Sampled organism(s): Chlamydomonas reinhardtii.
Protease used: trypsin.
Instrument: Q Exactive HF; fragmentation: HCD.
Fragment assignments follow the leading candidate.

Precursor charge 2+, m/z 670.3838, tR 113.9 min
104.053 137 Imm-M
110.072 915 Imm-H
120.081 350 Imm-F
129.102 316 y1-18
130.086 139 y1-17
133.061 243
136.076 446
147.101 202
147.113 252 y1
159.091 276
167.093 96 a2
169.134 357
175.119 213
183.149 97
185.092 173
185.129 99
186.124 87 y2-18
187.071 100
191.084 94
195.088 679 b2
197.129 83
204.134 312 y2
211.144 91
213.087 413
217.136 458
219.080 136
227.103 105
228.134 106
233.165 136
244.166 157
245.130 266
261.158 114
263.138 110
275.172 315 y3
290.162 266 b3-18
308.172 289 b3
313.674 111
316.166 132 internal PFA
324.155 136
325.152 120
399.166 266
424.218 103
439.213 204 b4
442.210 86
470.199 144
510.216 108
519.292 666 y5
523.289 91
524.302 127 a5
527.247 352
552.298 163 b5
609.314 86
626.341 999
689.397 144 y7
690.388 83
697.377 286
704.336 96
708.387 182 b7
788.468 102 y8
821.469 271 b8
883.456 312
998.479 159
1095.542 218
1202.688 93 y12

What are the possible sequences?
HGLMIVGLPFAGK, very strong, 99%

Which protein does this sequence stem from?
AAA+ ATPase domain-containing protein (CHLRE_02g107050v5, A0A2K3E2P7), residues 1714 to 1726.

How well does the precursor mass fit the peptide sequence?
The deviation from the calculated m/z of 670.3814 is +3.6 ppm.

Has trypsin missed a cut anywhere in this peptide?
There are none.